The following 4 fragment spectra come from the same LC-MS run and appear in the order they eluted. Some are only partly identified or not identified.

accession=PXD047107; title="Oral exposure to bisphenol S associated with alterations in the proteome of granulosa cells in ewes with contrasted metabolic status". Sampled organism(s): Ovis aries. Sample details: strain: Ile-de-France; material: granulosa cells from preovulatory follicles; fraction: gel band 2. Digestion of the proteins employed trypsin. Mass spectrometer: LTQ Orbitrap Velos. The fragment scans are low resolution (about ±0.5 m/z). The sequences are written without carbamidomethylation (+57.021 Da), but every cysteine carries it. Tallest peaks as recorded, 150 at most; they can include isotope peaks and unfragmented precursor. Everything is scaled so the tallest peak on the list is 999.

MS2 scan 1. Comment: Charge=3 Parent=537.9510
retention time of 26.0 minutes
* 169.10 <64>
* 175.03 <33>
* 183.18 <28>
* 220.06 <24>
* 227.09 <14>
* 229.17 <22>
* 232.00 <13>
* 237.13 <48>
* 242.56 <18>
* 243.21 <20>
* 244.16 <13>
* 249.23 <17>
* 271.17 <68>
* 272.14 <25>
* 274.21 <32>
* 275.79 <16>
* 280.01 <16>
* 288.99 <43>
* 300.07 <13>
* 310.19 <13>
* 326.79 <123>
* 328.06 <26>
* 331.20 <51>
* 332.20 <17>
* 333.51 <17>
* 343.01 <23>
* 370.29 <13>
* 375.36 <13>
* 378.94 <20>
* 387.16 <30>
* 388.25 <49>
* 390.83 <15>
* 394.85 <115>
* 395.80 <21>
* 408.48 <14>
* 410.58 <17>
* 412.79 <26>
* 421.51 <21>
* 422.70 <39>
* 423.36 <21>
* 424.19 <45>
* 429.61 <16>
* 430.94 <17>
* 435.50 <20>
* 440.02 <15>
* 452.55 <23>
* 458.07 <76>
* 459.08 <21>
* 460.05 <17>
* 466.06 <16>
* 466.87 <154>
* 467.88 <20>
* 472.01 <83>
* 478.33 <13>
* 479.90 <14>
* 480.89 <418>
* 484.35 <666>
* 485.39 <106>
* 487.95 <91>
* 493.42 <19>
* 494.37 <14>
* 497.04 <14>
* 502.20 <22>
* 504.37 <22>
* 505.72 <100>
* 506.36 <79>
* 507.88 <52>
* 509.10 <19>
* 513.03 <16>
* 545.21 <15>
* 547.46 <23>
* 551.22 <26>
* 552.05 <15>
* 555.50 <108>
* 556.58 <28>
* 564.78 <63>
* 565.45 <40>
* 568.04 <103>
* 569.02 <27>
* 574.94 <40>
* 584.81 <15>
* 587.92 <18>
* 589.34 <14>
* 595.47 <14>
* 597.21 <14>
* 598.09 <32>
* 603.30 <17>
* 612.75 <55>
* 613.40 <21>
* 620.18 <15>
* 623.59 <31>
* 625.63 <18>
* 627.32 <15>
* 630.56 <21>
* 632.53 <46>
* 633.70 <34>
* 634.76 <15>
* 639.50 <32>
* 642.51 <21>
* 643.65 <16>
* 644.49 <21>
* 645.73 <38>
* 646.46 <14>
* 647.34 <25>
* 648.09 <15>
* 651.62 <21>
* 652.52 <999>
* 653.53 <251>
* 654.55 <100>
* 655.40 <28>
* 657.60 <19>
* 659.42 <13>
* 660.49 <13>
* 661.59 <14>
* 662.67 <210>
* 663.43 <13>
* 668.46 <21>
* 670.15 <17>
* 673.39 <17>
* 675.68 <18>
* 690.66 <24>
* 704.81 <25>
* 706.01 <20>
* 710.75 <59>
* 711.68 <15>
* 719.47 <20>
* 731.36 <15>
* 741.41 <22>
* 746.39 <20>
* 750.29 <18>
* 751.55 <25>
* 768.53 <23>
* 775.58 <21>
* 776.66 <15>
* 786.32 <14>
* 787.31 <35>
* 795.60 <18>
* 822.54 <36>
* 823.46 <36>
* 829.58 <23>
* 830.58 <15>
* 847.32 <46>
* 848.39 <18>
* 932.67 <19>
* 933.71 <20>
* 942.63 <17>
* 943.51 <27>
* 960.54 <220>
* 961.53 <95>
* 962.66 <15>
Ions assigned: y2 +VR (274.21); y4 +PI (484.35); y5 +A (555.50); y6 +P (652.52); y6(2+) (326.79); y8 +GL (822.54); y12(2+) (662.67); b3 +CKV (388.25); b5 +HN (639.50); b8 +E[Cation:Na]GL (960.54); b8(2+) (480.89); b8-H2O(2+) (472.01); y4+i (485.39); y5+i (556.58); y6+i (653.53); b8+i (961.53)
Call: CKVHNEGLPAPIVR plus a sodium ion in place of a proton (+21.982 Da), site not determined (fairly confident)

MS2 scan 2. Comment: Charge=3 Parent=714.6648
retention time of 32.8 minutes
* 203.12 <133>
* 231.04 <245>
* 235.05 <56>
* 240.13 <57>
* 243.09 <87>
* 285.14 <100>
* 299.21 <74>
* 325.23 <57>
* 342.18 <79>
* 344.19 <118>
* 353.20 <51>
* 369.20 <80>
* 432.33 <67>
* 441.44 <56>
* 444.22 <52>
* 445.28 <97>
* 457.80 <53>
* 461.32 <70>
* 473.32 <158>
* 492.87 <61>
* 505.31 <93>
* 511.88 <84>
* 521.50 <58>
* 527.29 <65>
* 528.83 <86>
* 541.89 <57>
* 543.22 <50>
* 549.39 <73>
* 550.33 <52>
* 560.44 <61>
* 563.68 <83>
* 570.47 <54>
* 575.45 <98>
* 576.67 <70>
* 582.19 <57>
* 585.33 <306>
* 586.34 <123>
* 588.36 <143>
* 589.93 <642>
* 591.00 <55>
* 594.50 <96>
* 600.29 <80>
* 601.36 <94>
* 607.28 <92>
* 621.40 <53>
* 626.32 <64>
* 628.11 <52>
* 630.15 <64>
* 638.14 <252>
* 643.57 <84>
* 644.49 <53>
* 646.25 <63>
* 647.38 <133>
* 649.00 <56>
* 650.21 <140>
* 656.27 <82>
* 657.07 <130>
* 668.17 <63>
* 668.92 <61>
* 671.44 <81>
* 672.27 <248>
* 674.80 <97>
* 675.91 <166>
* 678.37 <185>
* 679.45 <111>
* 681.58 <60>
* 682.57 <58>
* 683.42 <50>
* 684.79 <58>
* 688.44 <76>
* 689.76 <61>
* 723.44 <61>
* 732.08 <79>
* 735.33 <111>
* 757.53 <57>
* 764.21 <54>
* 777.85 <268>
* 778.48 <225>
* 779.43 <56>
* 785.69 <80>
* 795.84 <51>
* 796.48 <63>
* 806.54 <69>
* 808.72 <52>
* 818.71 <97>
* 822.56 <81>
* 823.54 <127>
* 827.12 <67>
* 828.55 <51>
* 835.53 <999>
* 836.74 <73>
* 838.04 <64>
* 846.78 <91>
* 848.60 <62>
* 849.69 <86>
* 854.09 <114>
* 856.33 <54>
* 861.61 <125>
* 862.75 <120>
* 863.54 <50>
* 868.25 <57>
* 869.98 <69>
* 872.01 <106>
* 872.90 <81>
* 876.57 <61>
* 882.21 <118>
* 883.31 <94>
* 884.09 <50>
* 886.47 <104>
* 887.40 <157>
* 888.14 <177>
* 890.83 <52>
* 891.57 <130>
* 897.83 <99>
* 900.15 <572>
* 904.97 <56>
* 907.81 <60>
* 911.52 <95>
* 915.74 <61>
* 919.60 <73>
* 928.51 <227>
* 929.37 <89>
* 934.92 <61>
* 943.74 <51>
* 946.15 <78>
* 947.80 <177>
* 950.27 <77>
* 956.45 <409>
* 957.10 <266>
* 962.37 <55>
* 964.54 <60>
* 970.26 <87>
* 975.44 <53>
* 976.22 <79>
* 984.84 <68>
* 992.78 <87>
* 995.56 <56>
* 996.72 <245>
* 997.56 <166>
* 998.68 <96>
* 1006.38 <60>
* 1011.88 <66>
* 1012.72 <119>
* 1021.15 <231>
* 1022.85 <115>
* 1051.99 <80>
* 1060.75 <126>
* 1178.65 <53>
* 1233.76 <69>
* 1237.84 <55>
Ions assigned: y5 (585.33); y11 (1178.65); y11(2+) (589.93); y12(2+) +D (647.38); y13(2+) +G (675.91); y15(2+) +FG (777.85); y16(2+) +N[Deamidated] (835.53); y17(2+) +E (900.15); y18(2+) +L (956.45); b2 +MV (231.04); b3 +L (344.19); b4 +E (473.32); b5 +N[Deamidated] (588.36); b6 +F (735.33); b9 +GGD (964.54); a2 (203.12); y5+i (586.34)
Call: MVLEN[Deamidated]FGGDGHARGDSVSHR (confident)
Modifications: deamidation on N5; Molecular formula: C88H136N30O31S; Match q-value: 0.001

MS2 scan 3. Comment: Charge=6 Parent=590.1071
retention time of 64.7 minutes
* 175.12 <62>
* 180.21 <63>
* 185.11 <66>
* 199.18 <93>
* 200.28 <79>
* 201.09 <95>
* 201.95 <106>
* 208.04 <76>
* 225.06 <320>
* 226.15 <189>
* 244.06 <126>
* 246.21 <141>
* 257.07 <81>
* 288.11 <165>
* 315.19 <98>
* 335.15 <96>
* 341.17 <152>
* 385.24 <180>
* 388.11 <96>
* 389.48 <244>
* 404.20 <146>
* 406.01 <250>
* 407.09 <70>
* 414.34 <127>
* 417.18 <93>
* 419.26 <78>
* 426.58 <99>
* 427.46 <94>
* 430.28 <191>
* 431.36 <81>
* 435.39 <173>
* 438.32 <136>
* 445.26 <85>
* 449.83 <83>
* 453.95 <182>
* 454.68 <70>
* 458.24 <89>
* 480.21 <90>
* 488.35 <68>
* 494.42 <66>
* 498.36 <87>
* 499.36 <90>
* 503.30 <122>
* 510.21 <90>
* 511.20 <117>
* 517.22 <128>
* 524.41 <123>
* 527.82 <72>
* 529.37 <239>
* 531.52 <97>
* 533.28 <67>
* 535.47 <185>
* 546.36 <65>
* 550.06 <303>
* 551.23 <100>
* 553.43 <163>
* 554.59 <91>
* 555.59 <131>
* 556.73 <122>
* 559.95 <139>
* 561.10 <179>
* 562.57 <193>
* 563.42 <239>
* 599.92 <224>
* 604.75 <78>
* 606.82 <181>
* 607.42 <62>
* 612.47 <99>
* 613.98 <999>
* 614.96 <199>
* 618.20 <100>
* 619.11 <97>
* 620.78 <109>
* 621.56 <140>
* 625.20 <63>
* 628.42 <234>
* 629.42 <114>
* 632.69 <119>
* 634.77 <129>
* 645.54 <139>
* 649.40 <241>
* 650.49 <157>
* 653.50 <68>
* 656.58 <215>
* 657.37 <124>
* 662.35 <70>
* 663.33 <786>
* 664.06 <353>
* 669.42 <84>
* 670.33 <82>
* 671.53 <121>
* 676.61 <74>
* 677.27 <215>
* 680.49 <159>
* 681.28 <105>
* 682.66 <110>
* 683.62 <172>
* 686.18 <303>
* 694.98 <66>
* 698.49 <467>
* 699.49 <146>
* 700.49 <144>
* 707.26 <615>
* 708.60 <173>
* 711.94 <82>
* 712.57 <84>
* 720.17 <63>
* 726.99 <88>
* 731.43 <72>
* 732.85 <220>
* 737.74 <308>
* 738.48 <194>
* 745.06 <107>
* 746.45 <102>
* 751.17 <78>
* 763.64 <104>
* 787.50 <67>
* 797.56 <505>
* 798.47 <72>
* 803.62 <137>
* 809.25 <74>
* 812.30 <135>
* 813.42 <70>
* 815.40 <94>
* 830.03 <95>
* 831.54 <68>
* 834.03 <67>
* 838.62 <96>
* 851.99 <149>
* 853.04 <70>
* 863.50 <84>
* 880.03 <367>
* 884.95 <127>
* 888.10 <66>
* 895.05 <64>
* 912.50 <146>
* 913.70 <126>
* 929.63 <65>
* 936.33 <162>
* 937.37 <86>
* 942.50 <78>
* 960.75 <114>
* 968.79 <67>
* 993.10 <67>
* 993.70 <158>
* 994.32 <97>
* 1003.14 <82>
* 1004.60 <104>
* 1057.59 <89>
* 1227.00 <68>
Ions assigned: y3 +VCK (406.01); y5 +KE (663.33); y12(2+) (707.26); y18(2+) (1057.59); y19(3+) +P (737.74); b2 +SH (225.06); b3 +C (385.24); b6 +IAE (698.49); b7 +V (797.56); b8 +D (912.50); b11(2+) +KDA (613.98); b13(2+) +VP (711.94); b4-H2O (480.21); y3+i (407.09); b6+i (699.49); b7+i (798.47)
Call: SHCIAEVDKDAVPENLPPLTADFAEDKEVCK plus a calcium ion in place of two protons (+37.947 Da), site not determined (fairly confident)

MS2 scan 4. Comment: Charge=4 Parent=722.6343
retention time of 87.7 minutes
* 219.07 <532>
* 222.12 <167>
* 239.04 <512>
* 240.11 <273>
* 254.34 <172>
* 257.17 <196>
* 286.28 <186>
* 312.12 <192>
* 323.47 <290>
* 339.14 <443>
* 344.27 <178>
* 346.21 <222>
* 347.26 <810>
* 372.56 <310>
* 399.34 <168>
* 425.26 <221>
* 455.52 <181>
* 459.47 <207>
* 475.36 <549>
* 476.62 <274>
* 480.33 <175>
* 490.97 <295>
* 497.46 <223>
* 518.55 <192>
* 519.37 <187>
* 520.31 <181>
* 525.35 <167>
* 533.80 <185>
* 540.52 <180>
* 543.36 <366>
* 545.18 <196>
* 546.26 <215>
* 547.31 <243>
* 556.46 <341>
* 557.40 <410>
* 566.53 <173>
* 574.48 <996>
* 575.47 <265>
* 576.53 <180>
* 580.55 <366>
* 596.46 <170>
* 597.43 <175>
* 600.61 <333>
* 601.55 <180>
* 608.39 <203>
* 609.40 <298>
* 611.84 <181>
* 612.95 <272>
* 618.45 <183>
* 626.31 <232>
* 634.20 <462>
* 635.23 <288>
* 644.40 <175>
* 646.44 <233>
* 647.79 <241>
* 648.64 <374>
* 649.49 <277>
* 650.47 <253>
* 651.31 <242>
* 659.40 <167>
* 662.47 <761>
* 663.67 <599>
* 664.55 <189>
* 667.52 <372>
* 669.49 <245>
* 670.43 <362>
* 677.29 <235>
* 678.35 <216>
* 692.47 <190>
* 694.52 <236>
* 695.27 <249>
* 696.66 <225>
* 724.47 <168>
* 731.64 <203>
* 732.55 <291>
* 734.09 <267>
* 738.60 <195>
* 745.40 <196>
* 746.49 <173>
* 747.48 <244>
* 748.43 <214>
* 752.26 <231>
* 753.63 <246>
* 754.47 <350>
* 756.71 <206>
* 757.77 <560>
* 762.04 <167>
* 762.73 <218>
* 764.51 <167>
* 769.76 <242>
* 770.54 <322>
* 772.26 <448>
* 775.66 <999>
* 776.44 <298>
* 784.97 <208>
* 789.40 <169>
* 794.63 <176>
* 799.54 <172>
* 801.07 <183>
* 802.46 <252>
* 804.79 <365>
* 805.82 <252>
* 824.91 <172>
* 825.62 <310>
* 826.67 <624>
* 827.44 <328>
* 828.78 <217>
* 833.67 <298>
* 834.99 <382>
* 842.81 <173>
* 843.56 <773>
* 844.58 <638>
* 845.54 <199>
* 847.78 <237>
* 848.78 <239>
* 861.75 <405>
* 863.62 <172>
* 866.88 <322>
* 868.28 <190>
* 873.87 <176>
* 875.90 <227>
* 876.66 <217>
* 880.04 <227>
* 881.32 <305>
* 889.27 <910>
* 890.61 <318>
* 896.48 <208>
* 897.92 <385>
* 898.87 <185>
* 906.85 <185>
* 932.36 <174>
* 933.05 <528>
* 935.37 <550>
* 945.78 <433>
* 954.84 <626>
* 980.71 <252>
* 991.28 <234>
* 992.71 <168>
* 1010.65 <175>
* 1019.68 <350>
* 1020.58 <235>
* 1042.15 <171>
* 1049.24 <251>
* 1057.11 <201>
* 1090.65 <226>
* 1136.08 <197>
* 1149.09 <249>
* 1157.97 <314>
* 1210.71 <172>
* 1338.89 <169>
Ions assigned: -
Call: unidentified